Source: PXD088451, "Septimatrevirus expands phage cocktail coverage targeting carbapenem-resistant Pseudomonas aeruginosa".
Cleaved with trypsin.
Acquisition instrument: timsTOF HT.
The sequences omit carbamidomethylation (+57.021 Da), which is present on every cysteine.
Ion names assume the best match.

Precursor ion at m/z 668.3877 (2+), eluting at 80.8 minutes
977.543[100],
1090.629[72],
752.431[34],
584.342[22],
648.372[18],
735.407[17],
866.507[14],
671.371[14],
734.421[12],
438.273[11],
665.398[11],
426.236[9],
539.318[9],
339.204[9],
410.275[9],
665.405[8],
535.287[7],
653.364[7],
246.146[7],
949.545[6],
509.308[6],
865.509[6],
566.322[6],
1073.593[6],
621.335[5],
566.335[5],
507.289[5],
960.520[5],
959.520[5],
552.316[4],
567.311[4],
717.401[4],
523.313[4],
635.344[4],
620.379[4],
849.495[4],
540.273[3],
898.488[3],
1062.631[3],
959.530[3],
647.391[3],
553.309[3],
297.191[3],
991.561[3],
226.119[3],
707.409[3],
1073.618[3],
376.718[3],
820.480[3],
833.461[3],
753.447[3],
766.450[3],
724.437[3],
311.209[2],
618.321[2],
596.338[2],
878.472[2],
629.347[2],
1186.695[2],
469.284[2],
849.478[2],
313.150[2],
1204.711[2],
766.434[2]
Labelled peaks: {"internal-PQ": 226.12, "y2": 246.15, "internal-SPQ": 313.15, "internal-PQL": 339.20, "a5": 410.28, "internal-LSPQ": 426.24, "b5": 438.27, "internal-PALNL": 509.31, "b6-NH3": 535.29, "b6": 552.32, "y5-NH3": 567.31, "y5": 584.34, "internal-PALNLS": 596.34, "b7-H2O": 647.39, "b7-NH3": 648.37, "y6-H2O": 653.36, "b7": 665.40, "y6": 671.37, "a8": 724.44, "b8-H2O": 734.42, "b8-NH3": 735.41, "b8": 752.43, "y7-H2O": 766.45, "b9": 849.48, "a10": 949.55, "b10-H2O": 959.53, "b10-NH3": 960.52, "b10": 977.54, "a11": 1062.63, "b11-NH3": 1073.59, "b11": 1090.63, "b12-NH3": 1186.70}
Hits:
1) VGPALNLSPQLIN	0.99
Modified residues: none; Molecular formula: C60H102N16O18; Theoretical neutral mass: 1334.7558 Da; Precursor mass error: +3.8 ppm; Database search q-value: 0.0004; From protein: Uncharacterized protein (A0A6M4B741); Protein positions: 469-481; Precursor neutral mass: 1334.761 Da; Stretches of unproven order: V1-L5, I12-N13